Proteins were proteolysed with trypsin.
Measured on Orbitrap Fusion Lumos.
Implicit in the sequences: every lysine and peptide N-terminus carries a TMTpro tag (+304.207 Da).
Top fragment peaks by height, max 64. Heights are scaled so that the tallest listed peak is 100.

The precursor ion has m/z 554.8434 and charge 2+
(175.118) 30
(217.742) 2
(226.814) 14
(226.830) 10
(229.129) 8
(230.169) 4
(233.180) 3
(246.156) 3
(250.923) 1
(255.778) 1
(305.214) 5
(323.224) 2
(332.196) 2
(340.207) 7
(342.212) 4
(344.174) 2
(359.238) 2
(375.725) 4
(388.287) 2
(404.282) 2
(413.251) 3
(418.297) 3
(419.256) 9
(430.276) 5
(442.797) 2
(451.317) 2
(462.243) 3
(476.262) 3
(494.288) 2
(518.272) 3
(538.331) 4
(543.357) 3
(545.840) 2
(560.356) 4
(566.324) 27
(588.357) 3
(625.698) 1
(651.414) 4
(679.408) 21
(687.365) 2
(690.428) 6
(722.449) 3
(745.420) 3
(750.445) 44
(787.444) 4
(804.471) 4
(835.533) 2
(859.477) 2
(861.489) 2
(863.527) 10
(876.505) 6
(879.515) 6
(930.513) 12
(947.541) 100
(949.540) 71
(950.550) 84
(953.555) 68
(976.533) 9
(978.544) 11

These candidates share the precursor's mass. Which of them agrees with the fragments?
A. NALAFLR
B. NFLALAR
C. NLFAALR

It's B: NFLALAR.

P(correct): 0.95
Peak annotations:
175.118  y1
229.129  y2-NH3
246.156  y2
305.214  tag ion
332.196  internal FLA
342.212  y3-NH3
359.238  y3
413.251  y4-NH3
419.256  b1
430.276  y4
538.331  a2
543.357  y5
545.840  precursor-H2O(2+)
566.324  b2
651.414  a3
679.408  b3
690.428  y6
722.449  a4
750.445  b4
835.533  a5
863.527  b5